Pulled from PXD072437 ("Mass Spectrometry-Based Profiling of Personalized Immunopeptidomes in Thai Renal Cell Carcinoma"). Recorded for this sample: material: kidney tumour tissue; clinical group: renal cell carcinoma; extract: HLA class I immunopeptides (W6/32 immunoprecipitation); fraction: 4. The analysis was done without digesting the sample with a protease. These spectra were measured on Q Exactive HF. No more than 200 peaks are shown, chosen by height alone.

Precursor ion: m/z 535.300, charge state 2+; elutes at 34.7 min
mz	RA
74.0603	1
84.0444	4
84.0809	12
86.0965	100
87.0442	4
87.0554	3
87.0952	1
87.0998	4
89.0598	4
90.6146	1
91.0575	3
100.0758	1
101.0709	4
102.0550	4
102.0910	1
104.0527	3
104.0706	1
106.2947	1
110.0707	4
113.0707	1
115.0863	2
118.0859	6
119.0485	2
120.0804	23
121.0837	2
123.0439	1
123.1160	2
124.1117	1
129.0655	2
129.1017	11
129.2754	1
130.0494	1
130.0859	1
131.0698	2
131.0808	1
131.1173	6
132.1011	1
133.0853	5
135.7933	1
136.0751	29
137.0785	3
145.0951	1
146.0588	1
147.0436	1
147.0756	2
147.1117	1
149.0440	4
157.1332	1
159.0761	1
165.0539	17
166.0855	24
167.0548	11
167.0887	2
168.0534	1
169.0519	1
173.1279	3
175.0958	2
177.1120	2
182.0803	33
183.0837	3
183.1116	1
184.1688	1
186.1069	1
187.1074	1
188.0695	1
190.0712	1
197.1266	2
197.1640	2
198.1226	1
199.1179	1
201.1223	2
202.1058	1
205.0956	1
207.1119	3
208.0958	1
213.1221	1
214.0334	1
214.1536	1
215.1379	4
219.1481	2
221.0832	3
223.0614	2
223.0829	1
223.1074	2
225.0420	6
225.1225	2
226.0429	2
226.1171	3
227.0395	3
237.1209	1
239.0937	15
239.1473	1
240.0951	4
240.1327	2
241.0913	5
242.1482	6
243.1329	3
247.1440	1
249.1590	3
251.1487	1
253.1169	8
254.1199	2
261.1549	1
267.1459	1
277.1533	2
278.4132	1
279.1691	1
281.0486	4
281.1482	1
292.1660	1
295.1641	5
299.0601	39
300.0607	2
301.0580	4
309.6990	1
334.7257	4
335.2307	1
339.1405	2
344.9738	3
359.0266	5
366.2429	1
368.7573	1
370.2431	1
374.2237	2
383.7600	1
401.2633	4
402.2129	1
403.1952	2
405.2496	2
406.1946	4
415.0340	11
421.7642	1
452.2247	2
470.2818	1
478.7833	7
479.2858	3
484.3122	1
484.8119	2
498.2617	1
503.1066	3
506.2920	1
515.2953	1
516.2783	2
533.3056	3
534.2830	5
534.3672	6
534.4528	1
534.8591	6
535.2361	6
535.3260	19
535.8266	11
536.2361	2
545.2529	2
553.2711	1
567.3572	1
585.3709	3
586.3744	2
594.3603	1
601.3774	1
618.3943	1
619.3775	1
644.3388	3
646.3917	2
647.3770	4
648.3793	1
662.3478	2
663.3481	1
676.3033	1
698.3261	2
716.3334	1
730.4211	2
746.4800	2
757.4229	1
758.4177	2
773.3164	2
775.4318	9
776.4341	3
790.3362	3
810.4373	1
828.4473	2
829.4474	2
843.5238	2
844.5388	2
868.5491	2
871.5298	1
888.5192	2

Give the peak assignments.
y1 = 182.0803, y2 = 295.1641, y6 = 828.4473, b2 = 242.1482, b3 = 370.2431, b4 = 533.3056, b5 = 646.3917, b6 = 775.4318, b7 = 888.5192, y2-H2O = 277.1533, y3-H2O = 406.1946, y6-H2O = 810.4373, b2-NH3 = 225.1225, b4-H2O = 515.2953, b4-NH3 = 516.2783, b6-H2O = 757.4229, a2 = 214.1536, a5 = 618.3943, int. KYI = 405.2496, int. KYIE = 534.2830, Imm-E-H2O = 84.0444, Imm-K-NH3 = 84.0809, Imm-L/I = 86.0965, Imm-Q = 101.0709, Imm-E = 102.0550, Imm-Y = 136.0751, Imm-Y M+1 = 137.0785, y1 M+1 = 183.0837, b6 M+1 = 776.4341, y6 M+1 = 829.4474

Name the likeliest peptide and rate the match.
LQKYIEIY (85%); alternatively IQKYLEIY (10%)
The sequence fits with Ile and with Leu.

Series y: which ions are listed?
y1, y2 and y6.